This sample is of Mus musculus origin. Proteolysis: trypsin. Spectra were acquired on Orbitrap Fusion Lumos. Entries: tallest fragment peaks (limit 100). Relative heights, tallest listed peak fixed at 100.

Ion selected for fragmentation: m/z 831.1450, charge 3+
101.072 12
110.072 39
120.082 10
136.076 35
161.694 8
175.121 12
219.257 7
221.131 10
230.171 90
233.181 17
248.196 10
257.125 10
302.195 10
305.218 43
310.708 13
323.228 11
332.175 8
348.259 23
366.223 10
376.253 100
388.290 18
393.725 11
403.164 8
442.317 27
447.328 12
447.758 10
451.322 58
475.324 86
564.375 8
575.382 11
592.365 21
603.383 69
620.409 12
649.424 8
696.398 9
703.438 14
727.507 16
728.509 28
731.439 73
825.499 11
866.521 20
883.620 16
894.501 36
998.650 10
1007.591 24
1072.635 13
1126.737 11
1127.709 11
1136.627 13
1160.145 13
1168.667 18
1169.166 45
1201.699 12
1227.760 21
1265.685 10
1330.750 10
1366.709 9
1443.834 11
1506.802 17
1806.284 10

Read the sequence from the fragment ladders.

Precursor at m/z 831.1450 and 3+, hence neutral mass 2490.413 Da.

From a start of one proton (1.007), the b ions read from the N-terminal end:
b1 376.253: +375.246 = A with the terminal +304.21
b2 475.324: +99.071 = V
b3 603.383: +128.059 = Q
b4 731.439: +128.056 = Q
b5 894.501: +163.062 = Y
b6 1007.591: +113.090 = L/I
b7 1136.627: +129.036 = E
b8 1265.685: +129.058 = E
Remainder from the last b ion to MH+ minus water: 1207.72 = a gap, not read here

So far the sequence reads (tmtpro)-AVQQYLEE(1207.72 Da), with masses in place of the unread parts. L = Leu or Ile.

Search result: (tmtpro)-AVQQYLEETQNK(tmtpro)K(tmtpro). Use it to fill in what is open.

1207.72 Da is TQNK(tmtpro)K(tmtpro), whose residues add up to 1207.753.
The whole peptide comes to 2490.426 Da, against 2490.413 measured.

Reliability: 90%
Matched peaks: 101.072 (immonium Q); 136.076 (immonium Y); 257.125 (int. QQ); 305.218 (intact tag); 348.259 (a1); 376.253 (b1); 442.317 (y2 2+); 447.328 (a2); 451.322 (y1); 475.324 (b2); 575.382 (a3); 603.383 (b3); 731.439 (b4); 883.620 (y2); 894.501 (b5); 1007.591 (b6); 1136.627 (b7); 1265.685 (b8); 1366.709 (b9)